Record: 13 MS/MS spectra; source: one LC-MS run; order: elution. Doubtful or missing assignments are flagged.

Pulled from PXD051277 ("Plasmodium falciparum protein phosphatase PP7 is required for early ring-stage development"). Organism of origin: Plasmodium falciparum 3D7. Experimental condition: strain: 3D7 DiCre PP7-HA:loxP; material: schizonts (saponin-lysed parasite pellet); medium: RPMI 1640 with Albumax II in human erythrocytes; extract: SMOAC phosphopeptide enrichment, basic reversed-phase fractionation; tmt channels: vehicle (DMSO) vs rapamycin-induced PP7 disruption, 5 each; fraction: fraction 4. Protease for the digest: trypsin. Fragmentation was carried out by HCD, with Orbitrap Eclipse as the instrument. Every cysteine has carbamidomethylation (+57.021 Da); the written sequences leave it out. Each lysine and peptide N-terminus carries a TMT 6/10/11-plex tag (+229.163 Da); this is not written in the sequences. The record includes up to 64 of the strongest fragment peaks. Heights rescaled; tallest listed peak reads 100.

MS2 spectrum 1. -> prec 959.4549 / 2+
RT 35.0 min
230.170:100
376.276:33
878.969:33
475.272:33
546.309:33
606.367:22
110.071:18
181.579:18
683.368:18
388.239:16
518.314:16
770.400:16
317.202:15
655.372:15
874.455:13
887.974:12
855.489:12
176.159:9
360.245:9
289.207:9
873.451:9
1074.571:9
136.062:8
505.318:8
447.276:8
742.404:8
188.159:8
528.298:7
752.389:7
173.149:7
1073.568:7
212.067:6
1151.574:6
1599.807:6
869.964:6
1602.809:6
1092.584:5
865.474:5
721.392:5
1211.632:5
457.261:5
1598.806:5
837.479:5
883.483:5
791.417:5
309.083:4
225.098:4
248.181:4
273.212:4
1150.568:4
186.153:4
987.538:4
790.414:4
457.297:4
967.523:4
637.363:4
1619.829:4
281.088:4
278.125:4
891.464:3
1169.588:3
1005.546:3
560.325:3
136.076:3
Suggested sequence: SASAHSIM[Oxidation]S[Phospho]DTEK - almost certain
Elemental formula: C70[13C]8H131N18[15N]2O31PS | Calculated monoisotopic mass: 1916.8957 Da | Explained intensity: 63% | Neutral mass: 1916.895 Da
Ion assignments: 376.28 y_1+; 505.32 y_2+; 606.37 y_3+; 721.39 y_4+; 317.20 b_1+; 388.24 b_2+; 475.27 b_3+; 546.31 b_4+; 683.37 b_5+; 770.40 b_6+; 883.48 b_7+; 790.41 y_5-H3PO4+; 457.26 b_3-H2O+; 528.30 b_4-H2O+; 752.39 b_6-H2O+; 865.47 b_7-H2O+; 289.21 a_1+; 360.25 a_2+; 447.28 a_3+; 518.31 a_4+; 655.37 a_5+; 742.40 a_6+; 855.49 a_7+; 225.10 int HS; 110.07 imm(H); 230.17 intact tag

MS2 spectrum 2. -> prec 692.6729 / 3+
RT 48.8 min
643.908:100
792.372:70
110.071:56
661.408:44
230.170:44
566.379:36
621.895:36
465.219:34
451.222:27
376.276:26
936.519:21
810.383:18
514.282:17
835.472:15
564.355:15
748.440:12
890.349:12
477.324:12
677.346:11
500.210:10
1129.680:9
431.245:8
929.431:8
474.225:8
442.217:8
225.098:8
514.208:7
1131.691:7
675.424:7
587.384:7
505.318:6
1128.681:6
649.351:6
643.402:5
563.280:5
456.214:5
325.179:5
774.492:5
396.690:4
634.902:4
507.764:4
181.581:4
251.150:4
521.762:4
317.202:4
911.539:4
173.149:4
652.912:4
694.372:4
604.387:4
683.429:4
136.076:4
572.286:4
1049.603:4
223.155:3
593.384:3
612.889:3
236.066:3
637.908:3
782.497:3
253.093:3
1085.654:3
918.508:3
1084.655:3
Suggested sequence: SNT[Phospho]YDHLTSSPSTK - almost certain
Elemental formula: C80[13C]8H141N20[15N]2O33P | Calculated monoisotopic mass: 2074.9978 Da | Explained intensity: 55% | Neutral mass: 2074.997 Da
Ion assignments: 376.28 y_1+; 477.32 y_2+; 564.36 y_3+; 661.41 y_4+; 748.44 y_5+; 835.47 y_6+; 936.52 y_7+; 1049.60 y_8+; 317.20 b_1+; 431.25 b_2+; 890.35 b_5+; 514.21 b_6++; 643.40 y_4-H2O+; 918.51 y_7-H2O+; 514.28 b_3-H3PO4+; 677.35 b_4-H3PO4+; 792.37 b_5-H3PO4+; 929.43 b_6-H3PO4+; 465.22 b_6-H3PO4++; 521.76 b_7-H3PO4++; 572.29 b_8-H3PO4++; 223.16 int HL-CO; 225.10 int DH-CO; 251.15 int HL; 253.09 int DH; 110.07 imm(H); 136.08 imm(Y); 230.17 intact tag

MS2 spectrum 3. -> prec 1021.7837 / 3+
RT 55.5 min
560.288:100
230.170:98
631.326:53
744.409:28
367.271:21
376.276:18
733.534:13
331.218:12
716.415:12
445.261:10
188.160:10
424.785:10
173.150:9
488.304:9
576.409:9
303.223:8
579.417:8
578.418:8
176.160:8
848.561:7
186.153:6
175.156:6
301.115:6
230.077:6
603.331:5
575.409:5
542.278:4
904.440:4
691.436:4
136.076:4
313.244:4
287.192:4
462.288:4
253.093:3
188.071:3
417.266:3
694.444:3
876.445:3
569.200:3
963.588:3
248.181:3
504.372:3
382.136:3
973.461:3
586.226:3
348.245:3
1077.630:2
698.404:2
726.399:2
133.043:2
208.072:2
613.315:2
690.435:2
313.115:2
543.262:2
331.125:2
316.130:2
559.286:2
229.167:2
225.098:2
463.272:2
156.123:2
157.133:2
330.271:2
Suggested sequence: TNDAICS[Phospho]NES[Phospho]YNNNNDDKK - about even; alternatively TNDAICS[Phospho]NESY[Phospho]NNNNDDKK - less likely; alternatively TNDAICSNES[Phospho]Y[Phospho]NNNNDDKK - less likely
Same sequence; the site is what is uncertain.
Neutral mass: 3062.329 Da
Ion assignments for the first candidate: 376.28 y_1+; 733.53 y_2+; 367.27 y_2++; 848.56 y_3+; 424.79 y_3++; 963.59 y_4+; 1077.63 y_5+; 331.22 b_1+; 445.26 b_2+; 560.29 b_3+; 631.33 b_4+; 744.41 b_5+; 904.44 b_6+; 542.28 b_3-H2O+; 543.26 b_3-NH3+; 613.32 b_4-H2O+; 726.40 b_5-H2O+; 973.46 b_7-H3PO4+; 303.22 a_1+; 417.27 a_2+; 603.33 a_4+; 716.42 a_5+; 876.45 a_6+; 230.08 int ND; 301.12 int NDA; 133.04 imm(C(cam)); 136.08 imm(Y); 230.17 intact tag

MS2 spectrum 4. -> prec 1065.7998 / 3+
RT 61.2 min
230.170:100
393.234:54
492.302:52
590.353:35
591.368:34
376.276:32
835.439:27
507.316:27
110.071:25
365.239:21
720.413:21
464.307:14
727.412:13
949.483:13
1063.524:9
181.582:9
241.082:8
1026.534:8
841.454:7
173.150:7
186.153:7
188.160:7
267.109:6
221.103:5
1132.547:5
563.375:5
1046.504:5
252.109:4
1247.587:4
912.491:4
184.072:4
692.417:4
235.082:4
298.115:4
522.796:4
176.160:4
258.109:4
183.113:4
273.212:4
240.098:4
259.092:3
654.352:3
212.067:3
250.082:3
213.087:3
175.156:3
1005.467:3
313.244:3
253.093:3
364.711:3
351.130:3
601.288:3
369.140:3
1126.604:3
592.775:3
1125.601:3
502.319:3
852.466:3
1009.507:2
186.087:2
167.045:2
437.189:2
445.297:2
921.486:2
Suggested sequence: YVVEDNNS[Phospho]NM[Oxidation]EEEQVNANHM[Oxidation]MK - almost certain
Elemental formula: C122[13C]8H206N33[15N]2O50PS3 | Calculated monoisotopic mass: 3194.3762 Da | Explained intensity: 82% | Neutral mass: 3194.378 Da
Ion assignments: 376.28 y_1+; 507.32 y_2+; 654.35 y_3+; 393.23 b_1+; 492.30 b_2+; 591.37 b_3+; 720.41 b_4+; 835.44 b_5+; 949.48 b_6+; 1063.52 b_7+; 590.35 y_3-CH4SO+; 727.41 y_4-CH4SO+; 841.45 y_5-CH4SO+; 912.49 y_6-CH4SO+; 1026.53 y_7-CH4SO+; 1125.60 y_8-CH4SO+; 1046.50 b_7-NH3+; 1132.55 b_8-H3PO4+; 365.24 a_1+; 464.31 a_2+; 563.38 a_3+; 692.42 a_4+; 921.49 a_6+; 186.09 int NA; 240.10 int EQ-H2O; 241.08 int EE-H2O; 252.11 int NH; 258.11 int EQ; 259.09 int EE; 437.19 int NANH; 110.07 imm(H); 230.17 intact tag; 1126.60 y_8-CH4SO+ M+1

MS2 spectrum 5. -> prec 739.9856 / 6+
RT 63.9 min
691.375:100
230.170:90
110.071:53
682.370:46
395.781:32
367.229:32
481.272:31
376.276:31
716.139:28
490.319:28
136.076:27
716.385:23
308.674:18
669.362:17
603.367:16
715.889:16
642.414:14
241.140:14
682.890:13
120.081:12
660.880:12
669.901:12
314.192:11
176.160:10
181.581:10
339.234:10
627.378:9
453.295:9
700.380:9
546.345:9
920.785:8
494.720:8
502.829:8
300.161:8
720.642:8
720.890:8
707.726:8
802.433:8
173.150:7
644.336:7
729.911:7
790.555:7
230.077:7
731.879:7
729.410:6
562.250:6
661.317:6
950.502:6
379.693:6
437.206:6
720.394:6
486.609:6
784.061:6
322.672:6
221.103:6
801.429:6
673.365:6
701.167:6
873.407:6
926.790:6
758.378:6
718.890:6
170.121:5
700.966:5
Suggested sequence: HNYNDDNM[Oxidation]FNDQHNS[Phospho]IHT[Phospho]DMEHDNSVDGKK - about even; alternatively HNYNDDNMFNDQHNS[Phospho]IHT[Phospho]DM[Oxidation]EHDNSVDGKK - less likely
Same sequence; the site is what is uncertain.
Neutral mass: 4433.870 Da
Ion assignments for the first candidate: 376.28 y_1+; 790.56 y_3+; 395.78 y_3++; 453.30 y_4++; 502.83 y_5++; 546.35 y_6++; 603.37 y_7++; 660.88 y_8++; 729.41 y_9++; 486.61 y_9+++; 367.23 b_1+; 481.27 b_2+; 241.14 b_2++; 644.34 b_3+; 322.67 b_3++; 758.38 b_4+; 379.69 b_4++; 873.41 b_5+; 437.21 b_5++; 494.72 b_6++; 720.89 y_9-NH3++; 339.23 a_1+; 110.07 imm(H); 120.08 imm(F); 136.08 imm(Y); 230.17 intact tag; 729.91 y_9++ M+1

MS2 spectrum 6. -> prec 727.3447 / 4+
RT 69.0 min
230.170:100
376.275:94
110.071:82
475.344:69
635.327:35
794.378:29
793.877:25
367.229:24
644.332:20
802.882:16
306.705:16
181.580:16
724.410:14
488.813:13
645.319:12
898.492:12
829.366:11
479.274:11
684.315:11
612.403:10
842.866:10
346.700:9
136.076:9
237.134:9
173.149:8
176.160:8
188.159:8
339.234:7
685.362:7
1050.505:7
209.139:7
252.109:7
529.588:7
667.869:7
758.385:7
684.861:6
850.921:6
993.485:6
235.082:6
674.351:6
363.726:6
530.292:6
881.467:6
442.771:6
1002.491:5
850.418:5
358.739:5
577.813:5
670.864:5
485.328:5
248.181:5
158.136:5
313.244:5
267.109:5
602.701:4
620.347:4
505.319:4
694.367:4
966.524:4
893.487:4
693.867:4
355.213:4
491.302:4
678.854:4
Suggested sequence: HYDS[Phospho]DKS[Phospho]SEDIIGDNHVK - less likely; alternatively HYDSDKS[Phospho]S[Phospho]EDIIGDNHVK - less likely; alternatively HYDS[Phospho]DKSS[Phospho]EDIIGDNHVK - less likely
Same sequence; the site is what is uncertain.
Neutral mass: 2905.350 Da
Ion assignments for the first candidate: 376.28 y_1+; 475.34 y_2+; 612.40 y_3+; 306.71 y_3++; 363.73 y_4++; 898.49 y_6+; 620.35 y_9++; 367.23 b_1+; 530.29 b_2+; 645.32 b_3+; 355.21 y_4-NH3++; 881.47 y_6-NH3+; 802.88 y_12-H2O++; 829.37 b_5-H3PO4+; 842.87 b_10-H3PO4++; 339.23 a_1+; 209.14 int HV-CO; 237.13 int HV; 252.11 int NH; 110.07 imm(H); 136.08 imm(Y); 230.17 intact tag

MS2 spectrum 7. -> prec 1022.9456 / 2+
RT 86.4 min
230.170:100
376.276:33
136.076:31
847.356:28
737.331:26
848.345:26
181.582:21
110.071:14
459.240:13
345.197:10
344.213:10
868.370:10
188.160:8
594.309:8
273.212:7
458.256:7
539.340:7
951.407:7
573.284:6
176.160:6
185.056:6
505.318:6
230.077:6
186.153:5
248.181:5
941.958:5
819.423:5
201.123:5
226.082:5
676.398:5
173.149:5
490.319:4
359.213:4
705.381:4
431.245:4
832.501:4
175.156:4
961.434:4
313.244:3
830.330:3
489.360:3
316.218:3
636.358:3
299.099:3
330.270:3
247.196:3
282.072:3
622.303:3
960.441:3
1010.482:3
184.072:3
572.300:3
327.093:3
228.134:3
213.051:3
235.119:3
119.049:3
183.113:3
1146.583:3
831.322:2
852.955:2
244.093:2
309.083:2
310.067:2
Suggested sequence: DNYDMM[Oxidation]INS[Phospho]MEK - highly likely
Elemental formula: C76[13C]8H136N17[15N]2O31PS3 | Calculated monoisotopic mass: 2043.8758 Da | Explained intensity: 49% | Neutral mass: 2043.877 Da
Ion assignments: 376.28 y_1+; 505.32 y_2+; 636.36 y_3+; 345.20 b_1+; 459.24 b_2+; 622.30 b_3+; 737.33 b_4+; 868.37 b_5+; 705.38 y_4-H3PO4+; 819.42 y_5-H3PO4+; 951.41 b_6-CH4SO+; 431.25 a_2+; 594.31 a_3+; 136.08 imm(Y); 230.17 intact tag

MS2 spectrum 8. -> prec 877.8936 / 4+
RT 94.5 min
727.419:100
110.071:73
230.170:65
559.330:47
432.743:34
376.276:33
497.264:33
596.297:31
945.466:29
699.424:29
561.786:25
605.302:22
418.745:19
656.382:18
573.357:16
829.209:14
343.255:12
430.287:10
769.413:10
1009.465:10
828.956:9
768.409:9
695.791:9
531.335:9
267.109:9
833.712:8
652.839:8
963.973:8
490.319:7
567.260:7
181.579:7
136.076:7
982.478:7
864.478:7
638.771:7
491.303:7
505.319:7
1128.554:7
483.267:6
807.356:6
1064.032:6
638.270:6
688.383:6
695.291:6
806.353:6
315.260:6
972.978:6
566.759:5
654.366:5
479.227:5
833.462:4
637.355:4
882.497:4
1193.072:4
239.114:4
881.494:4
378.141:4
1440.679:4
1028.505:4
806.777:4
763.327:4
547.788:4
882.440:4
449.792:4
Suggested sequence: LSEPAHEES[Phospho]IYFTYRS[Phospho]VTPCDM[Oxidation]NK - less likely; alternatively LSEPAHEES[Phospho]IYFT[Phospho]YRSVTPCDM[Oxidation]NK - less likely; alternatively LSEPAHEES[Phospho]IYFTY[Phospho]RSVTPCDM[Oxidation]NK - less likely; alternatively LSEPAHEES[Phospho]IY[Phospho]FTYRSVTPCDM[Oxidation]NK - less likely
Same sequence; the site is what is uncertain.
Neutral mass: 3507.545 Da
Ion assignments for the first candidate: 376.28 y_1+; 490.32 y_2+; 637.36 y_3+; 1009.47 y_6+; 343.26 b_1+; 430.29 b_2+; 559.33 b_3+; 656.38 b_4+; 727.42 b_5+; 864.48 b_6+; 432.74 b_6++; 497.26 b_7++; 561.79 b_8++; 573.36 y_3-CH4SO+; 688.38 y_4-CH4SO+; 945.47 y_6-CH4SO+; 596.30 b_9-H3PO4++; 652.84 b_10-H3PO4++; 315.26 a_1+; 531.34 a_3+; 699.42 a_5+; 239.11 int HE-CO; 267.11 int HE; 110.07 imm(H); 136.08 imm(Y); 230.17 intact tag

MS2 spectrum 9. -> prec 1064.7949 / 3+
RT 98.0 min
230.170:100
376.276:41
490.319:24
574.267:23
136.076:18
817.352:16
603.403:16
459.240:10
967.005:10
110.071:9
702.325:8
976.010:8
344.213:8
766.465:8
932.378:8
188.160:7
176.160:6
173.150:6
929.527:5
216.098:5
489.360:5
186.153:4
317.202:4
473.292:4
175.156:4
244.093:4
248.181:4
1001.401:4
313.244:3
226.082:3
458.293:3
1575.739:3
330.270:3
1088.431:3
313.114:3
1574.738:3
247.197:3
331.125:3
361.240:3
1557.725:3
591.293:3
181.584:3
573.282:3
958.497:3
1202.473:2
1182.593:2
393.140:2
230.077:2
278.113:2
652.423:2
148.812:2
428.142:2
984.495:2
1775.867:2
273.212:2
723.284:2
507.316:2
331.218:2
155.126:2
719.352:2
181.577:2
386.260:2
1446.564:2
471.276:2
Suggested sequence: NDDQDDS[Phospho]SNNELYNTNDYYINK - more likely than not; alternatively NDDQDDSS[Phospho]NNELYNTNDYYINK - less likely
Same sequence; the site is what is uncertain.
Neutral mass: 3191.363 Da
Ion assignments for the first candidate: 376.28 y_1+; 490.32 y_2+; 603.40 y_3+; 766.47 y_4+; 929.53 y_5+; 344.21 b_1+; 459.24 b_2+; 574.27 b_3+; 702.33 b_4+; 817.35 b_5+; 932.38 b_6+; 473.29 y_2-NH3+; 1001.40 b_7-H3PO4+; 1088.43 b_8-H3PO4+; 1202.47 b_9-H3PO4+; 216.10 int NT; 230.08 int ND; 244.09 int DQ; 278.11 int YN; 313.11 int TND-H2O; 331.13 int TND; 393.14 int NDY; 136.08 imm(Y); 230.17 intact tag

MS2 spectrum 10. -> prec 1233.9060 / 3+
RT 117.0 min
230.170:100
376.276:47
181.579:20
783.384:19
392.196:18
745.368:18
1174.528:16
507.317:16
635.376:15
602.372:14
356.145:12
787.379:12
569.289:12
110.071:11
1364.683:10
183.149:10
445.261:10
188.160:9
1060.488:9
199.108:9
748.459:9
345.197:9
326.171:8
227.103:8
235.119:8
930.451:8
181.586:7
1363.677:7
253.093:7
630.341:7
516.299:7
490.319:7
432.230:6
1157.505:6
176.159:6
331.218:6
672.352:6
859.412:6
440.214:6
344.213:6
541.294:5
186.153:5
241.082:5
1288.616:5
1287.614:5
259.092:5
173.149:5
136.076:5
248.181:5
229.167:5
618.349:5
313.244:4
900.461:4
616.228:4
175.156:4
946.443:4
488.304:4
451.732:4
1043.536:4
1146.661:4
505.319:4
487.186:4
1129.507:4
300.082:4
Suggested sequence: TNANDNSNNLPIDNS[Phospho]SNIEPEEMEIQMK - about even; alternatively TNANDNSNNLPIDNSS[Phospho]NIEPEEMEIQMK - about even
Same sequence; the site is what is uncertain.
Neutral mass: 3698.696 Da
Ion assignments for the first candidate: 376.28 y_1+; 507.32 y_2+; 635.38 y_3+; 748.46 y_4+; 1363.68 y_9+; 331.22 b_1+; 445.26 b_2+; 516.30 b_3+; 630.34 b_4+; 745.37 b_5+; 859.41 b_6+; 946.44 b_7+; 1060.49 b_8+; 1174.53 b_9+; 1287.61 b_10+; 618.35 y_3-NH3+; 1157.51 b_9-NH3+; 488.30 a_3+; 326.17 int PID; 356.15 int EPE; 440.21 int PIDN; 487.19 int PEEM; 616.23 int PEEME; 230.17 intact tag; 1288.62 b_10+ M+1; 1364.68 y_9+ M+1

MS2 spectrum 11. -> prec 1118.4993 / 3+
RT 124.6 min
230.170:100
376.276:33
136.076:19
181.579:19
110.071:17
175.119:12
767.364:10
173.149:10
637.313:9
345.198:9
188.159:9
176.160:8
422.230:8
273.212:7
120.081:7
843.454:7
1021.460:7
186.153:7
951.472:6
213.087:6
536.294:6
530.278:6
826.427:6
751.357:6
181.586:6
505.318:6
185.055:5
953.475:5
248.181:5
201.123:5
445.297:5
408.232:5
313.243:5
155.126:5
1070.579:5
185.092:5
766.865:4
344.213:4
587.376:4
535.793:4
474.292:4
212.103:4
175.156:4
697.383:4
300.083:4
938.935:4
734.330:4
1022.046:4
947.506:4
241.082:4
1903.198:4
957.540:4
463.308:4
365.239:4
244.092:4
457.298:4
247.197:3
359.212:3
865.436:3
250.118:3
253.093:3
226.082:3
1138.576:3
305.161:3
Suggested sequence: DRNVEINYDS[Phospho]DIDDENSVSINPSMFR - more likely than not; alternatively DRNVEINY[Phospho]DSDIDDENSVSINPSMFR - less likely; alternatively DRNVEINYDSDIDDENS[Phospho]VSINPSMFR - less likely
Same sequence; the site is what is uncertain.
Neutral mass: 3352.476 Da
Ion assignments for the first candidate: 175.12 y_1+; 637.31 y_5+; 751.36 y_6+; 951.47 y_8+; 345.20 b_1+; 843.45 b_5+; 422.23 b_5++; 1070.58 b_7+; 535.79 b_7++; 305.16 y_2-NH3+; 734.33 y_6-NH3+; 697.38 b_4-NH3+; 826.43 b_5-NH3+; 766.87 b_11-H3PO4++; 120.08 imm(F); 136.08 imm(Y); 230.17 intact tag; 536.29 b_7++ M+1

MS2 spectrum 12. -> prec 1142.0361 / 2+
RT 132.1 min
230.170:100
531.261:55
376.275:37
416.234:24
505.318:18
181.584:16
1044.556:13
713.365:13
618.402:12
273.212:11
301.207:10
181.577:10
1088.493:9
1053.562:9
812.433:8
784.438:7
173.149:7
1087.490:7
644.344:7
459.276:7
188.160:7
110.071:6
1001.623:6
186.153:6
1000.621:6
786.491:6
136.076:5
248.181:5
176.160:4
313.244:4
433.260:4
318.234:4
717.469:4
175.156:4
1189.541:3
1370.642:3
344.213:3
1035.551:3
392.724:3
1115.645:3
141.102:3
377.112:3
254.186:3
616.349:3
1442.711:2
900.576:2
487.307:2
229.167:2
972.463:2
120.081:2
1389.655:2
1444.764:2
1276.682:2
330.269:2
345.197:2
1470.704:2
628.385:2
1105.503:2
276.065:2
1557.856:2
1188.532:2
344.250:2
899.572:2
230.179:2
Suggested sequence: ADDIS[Phospho]VCDTIS[Phospho]VIEK - almost certain
Elemental formula: C85[13C]8H159N19[15N]2O38P2S | Calculated monoisotopic mass: 2282.0560 Da | Explained intensity: 67% | Neutral mass: 2282.058 Da
Ion assignments: 376.28 y_1+; 505.32 y_2+; 618.40 y_3+; 717.47 y_4+; 301.21 b_1+; 416.23 b_2+; 531.26 b_3+; 644.34 b_4+; 487.31 y_2-H2O+; 786.49 y_5-H3PO4+; 899.57 y_6-H3PO4+; 1000.62 y_7-H3PO4+; 1115.65 y_8-H3PO4+; 713.37 b_5-H3PO4+; 812.43 b_6-H3PO4+; 972.46 b_7-H3PO4+; 1087.49 b_8-H3PO4+; 1188.53 b_9-H3PO4+; 273.21 a_1+; 616.35 a_4+; 276.07 int CD; 377.11 int CDT; 230.17 intact tag; 1001.62 y_7-H3PO4+ M+1; 1088.49 b_8-H3PO4+ M+1

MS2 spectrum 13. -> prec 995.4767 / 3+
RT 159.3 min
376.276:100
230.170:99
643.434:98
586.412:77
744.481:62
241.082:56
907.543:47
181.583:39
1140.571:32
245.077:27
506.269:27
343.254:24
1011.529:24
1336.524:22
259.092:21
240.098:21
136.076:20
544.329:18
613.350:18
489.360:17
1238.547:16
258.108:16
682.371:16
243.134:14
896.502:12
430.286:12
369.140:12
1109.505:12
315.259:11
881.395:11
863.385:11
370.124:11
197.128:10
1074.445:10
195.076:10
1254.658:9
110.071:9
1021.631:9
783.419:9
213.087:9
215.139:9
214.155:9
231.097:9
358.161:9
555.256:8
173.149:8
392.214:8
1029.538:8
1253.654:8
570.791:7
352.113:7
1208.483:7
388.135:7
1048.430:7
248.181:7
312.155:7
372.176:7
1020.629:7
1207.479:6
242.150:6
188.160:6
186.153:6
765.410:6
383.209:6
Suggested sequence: ISNS[Phospho]S[Phospho]TIDEIEEEQLYTGPLK - more likely than not; alternatively ISNS[Phospho]ST[Phospho]IDEIEEEQLYTGPLK - less likely; alternatively ISNSS[Phospho]T[Phospho]IDEIEEEQLYTGPLK - less likely
Same sequence; the site is what is uncertain.
Neutral mass: 2983.408 Da
Ion assignments for the first candidate: 376.28 y_1+; 489.36 y_2+; 586.41 y_3+; 643.43 y_4+; 744.48 y_5+; 907.54 y_6+; 1020.63 y_7+; 343.25 b_1+; 430.29 b_2+; 544.33 b_3+; 1207.48 b_8+; 1336.52 b_9+; 613.35 b_4-H3PO4+; 881.40 b_6-H3PO4+; 1074.45 b_7-H2O+; 1109.51 b_8-H3PO4+; 1238.55 b_9-H3PO4+; 315.26 a_1+; 197.13 int TI-H2O; 214.16 int QL-CO; 215.14 int TI; 231.10 int EE-CO; 240.10 int EQ-H2O; 241.08 int EE-H2O; 242.15 int QL; 243.13 int EI; 245.08 int DE; 258.11 int EQ; 259.09 int EE; 358.16 int IDE; 370.12 int EEE-H2O; 372.18 int EIE; 388.14 int EEE; 136.08 imm(Y); 230.17 intact tag; 1208.48 b_8+ M+1